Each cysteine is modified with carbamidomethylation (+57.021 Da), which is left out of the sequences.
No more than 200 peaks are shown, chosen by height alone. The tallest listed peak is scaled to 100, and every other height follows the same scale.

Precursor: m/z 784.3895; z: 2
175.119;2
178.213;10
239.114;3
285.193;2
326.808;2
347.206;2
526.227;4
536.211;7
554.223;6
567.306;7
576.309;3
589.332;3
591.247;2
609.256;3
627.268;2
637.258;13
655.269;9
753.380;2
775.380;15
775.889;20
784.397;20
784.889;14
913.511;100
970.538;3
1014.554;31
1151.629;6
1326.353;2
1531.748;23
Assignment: EEGTHTPLNIETAR, probability 90%
Modified residues: none
Precursor mass error: +0.4 ppm
Intensity explained: 73%
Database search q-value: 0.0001
Residues the ladder does not order: E1-T4, P7-N9, I10-E11, T12-A13
Assignments:
y1 175.119
y3 347.206
y5 589.332
y8 913.511
y9 1014.554
y10 1151.629
y10²⁺ 576.309
b5 554.223
b6 655.269
y10-H2O²⁺ 567.306
b5-H2O 536.211
b6-H2O 637.258
a5 526.227
prec-H2O²⁺ 775.380
prec-NH3²⁺ 775.889
int. TH 239.114

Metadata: The study covers Spodoptera frugiperda and Trichoplusia ni. Conditions of this sample: strain: High Five; material: cells; extract: tryptic peptides, high pH reversed-phase prefractionated; method: MaxQuant Andromeda peak list, HCD FTMS. Enzymatic digestion was performed using trypsin. Peaks come from MaxQuant's processed lists, in which most multiply charged fragments are given as 1+.